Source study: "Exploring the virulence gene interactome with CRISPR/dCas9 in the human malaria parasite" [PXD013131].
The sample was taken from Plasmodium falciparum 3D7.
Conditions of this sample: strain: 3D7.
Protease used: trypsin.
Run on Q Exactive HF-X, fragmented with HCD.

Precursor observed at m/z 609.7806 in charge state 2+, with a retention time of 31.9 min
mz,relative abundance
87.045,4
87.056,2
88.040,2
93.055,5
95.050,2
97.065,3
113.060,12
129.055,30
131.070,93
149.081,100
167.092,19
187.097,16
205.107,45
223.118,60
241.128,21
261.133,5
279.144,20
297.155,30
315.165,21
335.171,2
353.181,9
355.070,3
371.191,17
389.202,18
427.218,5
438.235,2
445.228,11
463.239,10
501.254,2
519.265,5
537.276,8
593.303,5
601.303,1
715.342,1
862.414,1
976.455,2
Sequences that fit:
* NQNFNYYQK (0.90)
Modified residues: none | Monoisotopic mass: 1217.5465 Da | Intensity explained: 2% | Bonds covered: 5 of 8 | From protein: RNA-binding protein musashi, putative (PF3D7_0916700, Q8I2Y5) | Order taken from the database: N1-Q2, Y7-K9
Assigned peaks: 87.056 [a1]; 438.235 [y3]; 601.303 [y4]; 715.342 [y5]; 862.414 [y6]; 976.455 [y7]